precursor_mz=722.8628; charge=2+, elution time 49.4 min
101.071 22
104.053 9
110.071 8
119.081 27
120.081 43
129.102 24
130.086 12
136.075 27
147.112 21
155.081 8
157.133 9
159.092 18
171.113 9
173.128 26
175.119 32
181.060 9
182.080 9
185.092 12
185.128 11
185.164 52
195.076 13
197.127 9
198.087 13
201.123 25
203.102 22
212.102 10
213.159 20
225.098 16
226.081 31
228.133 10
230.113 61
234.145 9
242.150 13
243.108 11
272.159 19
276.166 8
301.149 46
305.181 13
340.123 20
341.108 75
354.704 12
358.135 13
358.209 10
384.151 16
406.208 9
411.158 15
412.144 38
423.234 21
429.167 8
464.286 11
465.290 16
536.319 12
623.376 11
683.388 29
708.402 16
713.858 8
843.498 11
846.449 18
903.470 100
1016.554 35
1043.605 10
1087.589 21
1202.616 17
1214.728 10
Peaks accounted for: 175.119 is y(1) +R; 276.166 is y(2) +T; 423.234 is y(3) +F; 536.319 is y(4) +I; 683.388 is y(5) +F; 846.449 is y(6) +Y; 903.470 is y(7) +G; 1016.554 is y(8) +L; 1087.589 is y(9) +A; 1202.616 is y(10) +D; 243.108 is b(2) +QN; 358.135 is b(3) +D; 429.167 is b(4) +A; 406.208 is y(3)-NH3; 225.098 is b(2)-H2O; 226.081 is b(2)-NH3; 340.123 is b(3)-H2O; 341.108 is b(3)-NH3; 411.158 is b(4)-H2O; 412.144 is b(4)-NH3; 101.071 is a(1); 713.858 is prec-H2O 2+; 157.133 is int. AL-CO; 171.113 is int. LG; 185.128 is int. AL; 242.150 is int. ALG; 120.081 is imm F; 136.075 is imm Y
Putative IDs:
  QNDALGYFIFTR (0.99)
Share of listed intensity explained: 52%
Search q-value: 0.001

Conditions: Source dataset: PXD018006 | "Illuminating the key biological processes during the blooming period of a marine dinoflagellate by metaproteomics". Taxonomy: Prorocentrum donghaiense. Experimental condition: material: cells (field phytoplankton); setting: coastal sea, dinoflagellate bloom area; extract: tryptic peptides, high-pH reversed-phase fraction. Proteins were digested with trypsin. Mass spectrometer: Q Exactive HF. Fragmentation method: HCD.